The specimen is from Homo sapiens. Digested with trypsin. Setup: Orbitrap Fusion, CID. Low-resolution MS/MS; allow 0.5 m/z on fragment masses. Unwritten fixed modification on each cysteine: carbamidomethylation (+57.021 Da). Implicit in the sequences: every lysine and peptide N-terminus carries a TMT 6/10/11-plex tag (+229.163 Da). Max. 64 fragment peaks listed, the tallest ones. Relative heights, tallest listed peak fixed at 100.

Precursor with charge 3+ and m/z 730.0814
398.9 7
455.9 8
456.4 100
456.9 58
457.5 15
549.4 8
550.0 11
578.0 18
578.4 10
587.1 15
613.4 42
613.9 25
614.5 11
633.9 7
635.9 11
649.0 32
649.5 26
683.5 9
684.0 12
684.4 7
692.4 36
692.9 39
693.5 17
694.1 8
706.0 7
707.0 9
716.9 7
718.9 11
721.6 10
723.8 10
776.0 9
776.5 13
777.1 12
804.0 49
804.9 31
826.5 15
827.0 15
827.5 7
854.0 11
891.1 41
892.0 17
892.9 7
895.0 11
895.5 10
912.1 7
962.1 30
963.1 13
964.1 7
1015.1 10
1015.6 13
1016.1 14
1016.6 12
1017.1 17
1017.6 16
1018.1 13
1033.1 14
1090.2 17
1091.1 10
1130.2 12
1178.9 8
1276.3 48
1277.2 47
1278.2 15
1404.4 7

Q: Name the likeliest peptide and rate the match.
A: KPIDWGAASPAVQSFR (confidence 0.99)

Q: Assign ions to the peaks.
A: 456.4 -> b4++, 804.0 -> y7+, 1276.3 -> y12+, 1277.2 -> y12+ 13C, 613.4 -> b7++, 891.1 -> y8+, 692.9 -> b9++, 649.0 -> b8++, 804.9 -> y7+ 13C, 962.1 -> y9+, 578.0 -> b6++, 1090.2 -> y11+, 892.0 -> y8+ 13C, 826.5 -> b12++, 587.1 -> b1+, 1033.1 -> y10+, 776.5 -> b11++, 963.1 -> y9+ 13C, 635.9 -> y5+, 723.8 -> precursor-H2O+++, 1091.1 -> y11+ 13C, 707.0 -> y6+, 549.4 -> b5++, 912.1 -> b4+, 398.9 -> b3++

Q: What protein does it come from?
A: Gamma-crystallin S (CRYGS, P22914), residues 159 to 174.

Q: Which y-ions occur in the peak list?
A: y5, y6, y7, y8, y9, y10, y11 and y12.

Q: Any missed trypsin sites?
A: It has none.

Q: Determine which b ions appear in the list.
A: b1, b3, b4, b5, b6, b7, b8, b9, b11 and b12.